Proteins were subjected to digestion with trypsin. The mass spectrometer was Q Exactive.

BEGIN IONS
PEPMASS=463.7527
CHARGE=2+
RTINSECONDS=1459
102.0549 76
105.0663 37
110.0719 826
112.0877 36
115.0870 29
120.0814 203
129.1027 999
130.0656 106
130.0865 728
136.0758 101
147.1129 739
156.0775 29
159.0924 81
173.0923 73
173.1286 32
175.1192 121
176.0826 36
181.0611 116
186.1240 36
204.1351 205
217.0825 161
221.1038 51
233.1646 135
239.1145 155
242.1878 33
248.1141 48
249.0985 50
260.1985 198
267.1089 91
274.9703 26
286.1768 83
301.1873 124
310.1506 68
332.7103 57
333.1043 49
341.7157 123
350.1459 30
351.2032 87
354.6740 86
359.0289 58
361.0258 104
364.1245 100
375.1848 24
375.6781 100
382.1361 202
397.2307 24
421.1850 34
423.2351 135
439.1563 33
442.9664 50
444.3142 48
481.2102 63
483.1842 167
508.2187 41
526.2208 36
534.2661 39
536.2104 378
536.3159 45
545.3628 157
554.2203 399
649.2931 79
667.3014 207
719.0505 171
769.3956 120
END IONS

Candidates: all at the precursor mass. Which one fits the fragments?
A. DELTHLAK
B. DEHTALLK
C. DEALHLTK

Answer: B
Matched b and y ions stand at 2 for A, 9 for B and 2 for C.

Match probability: 0.99
Marked peaks: 102.0549 [imm. E], 110.0719 [imm. H], 129.1027 [y1-H2O], 130.0865 [y1-NH3], 147.1129 [y1], 173.0923 [int TA], 217.0825 [a2], 221.1038 [int HT-H2O], 239.1145 [int HT], 242.1878 [y2-H2O], 249.0985 [int EH-H2O], 260.1985 [y2], 267.1089 [int EH], 286.1768 [int TAL], 310.1506 [int HTA], 332.7103 [y6-H2O++], 341.7157 [y6++], 364.1245 [b3-H2O], 382.1361 [b3], 397.2307 [y7-H2O++], 423.2351 [int HTAL], 444.3142 [y4], 483.1842 [b4], 536.2104 [b5-H2O], 545.3628 [y5], 554.2203 [b5], 649.2931 [b6-H2O], 667.3014 [b6]